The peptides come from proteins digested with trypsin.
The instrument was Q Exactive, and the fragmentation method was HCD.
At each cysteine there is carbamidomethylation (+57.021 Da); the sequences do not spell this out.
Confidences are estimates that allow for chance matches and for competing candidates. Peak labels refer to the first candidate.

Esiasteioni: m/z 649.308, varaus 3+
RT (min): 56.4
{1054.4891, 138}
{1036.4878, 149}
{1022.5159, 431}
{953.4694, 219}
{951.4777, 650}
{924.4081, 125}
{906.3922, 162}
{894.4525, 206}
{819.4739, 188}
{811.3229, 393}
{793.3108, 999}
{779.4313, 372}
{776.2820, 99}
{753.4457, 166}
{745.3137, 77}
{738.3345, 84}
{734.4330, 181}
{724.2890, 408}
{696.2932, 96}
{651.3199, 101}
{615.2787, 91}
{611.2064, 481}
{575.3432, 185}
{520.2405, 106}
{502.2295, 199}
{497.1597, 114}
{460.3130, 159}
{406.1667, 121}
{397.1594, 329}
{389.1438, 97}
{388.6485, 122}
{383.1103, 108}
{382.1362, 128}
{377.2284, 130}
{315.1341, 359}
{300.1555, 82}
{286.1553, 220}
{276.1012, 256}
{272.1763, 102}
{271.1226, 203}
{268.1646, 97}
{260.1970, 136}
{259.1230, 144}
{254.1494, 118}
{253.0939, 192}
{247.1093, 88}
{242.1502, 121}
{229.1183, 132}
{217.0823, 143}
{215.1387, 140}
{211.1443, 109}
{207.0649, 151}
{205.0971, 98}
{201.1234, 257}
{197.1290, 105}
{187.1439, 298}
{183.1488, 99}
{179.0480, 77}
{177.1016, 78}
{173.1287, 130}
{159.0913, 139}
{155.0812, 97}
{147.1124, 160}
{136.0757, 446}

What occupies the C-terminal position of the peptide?
Lysine (K)

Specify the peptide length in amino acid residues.
Residues: 18.

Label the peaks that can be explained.
b7-H2O	793.3108
y9	951.4777
b5	611.2064
y10	1022.5159
b6	724.2890
b7	811.3229
y7	779.4313
b7-H2O(2+)	397.1594
internal LS	201.1234
y8	894.4525
b2	253.0939
y5	575.3432
b8-H2O	906.3922
y1	147.1124
y4	460.3130
internal DT	217.0823
y2	260.1970
internal LS-CO	173.1287
b3	382.1362
b8	924.4081
b7(2+)	406.1667
internal LAG	242.1502
b4	497.1597
internal GF	205.0971
a6	696.2932
internal GF-CO	177.1016

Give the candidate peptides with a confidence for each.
{"DHEDNLSLAGDGFDTVIK": "99%"}

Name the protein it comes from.
Peroxidase 51 (PER51, Q9SZE7, Arabidopsis thaliana), residues 91 to 108; it is shared, with other genes numbering 3.